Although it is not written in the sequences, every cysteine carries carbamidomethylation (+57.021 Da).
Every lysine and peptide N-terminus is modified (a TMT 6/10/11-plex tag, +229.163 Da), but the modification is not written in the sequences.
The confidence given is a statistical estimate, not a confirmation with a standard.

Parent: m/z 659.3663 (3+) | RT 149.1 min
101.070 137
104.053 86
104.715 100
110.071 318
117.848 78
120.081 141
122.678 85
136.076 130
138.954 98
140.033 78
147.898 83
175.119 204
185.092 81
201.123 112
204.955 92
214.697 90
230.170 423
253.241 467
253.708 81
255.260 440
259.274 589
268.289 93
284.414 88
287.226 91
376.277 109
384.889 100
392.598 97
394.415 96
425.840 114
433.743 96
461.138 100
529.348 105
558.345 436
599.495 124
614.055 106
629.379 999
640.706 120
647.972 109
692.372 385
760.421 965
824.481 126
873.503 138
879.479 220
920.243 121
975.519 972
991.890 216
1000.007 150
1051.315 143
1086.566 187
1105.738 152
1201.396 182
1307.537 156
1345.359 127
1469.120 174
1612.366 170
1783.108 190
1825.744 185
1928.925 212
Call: TNLAMLQPSVPGYTVR
Conf.: 0.90
Other possibilities: nothing close
PTMs: only the fixed ones; Matched intensity: 42%; Bonds covered: 7 of 15; Precursor neutral mass: 1975.077 Da; Stretches of unproven order: T1-L3, P8-V10, P11-V15
Explained peaks: 101.070 is Q immonium; 104.053 is M immonium; 136.076 is Y immonium; 175.119 is y1; 230.170 is whole tag; 558.345 is b3; 629.379 is b4; 692.372 is y6; 760.421 is b5; 873.503 is b6; 975.519 is y9; 1086.566 is y10-NH3

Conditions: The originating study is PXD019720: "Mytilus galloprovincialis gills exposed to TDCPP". The analysed material came from Mytilus galloprovincialis. Conditions of this sample: run type: fraction series; material: gills; mixed conditions: control, solvent control (acetone) and TDCPP 10 µg/L at 7 and 28 days; extract: high pH reversed-phase peptide fraction; fraction: fraction 7. The proteins were cleaved with trypsin. The experiment used LTQ Orbitrap Elite as its mass spectrometer.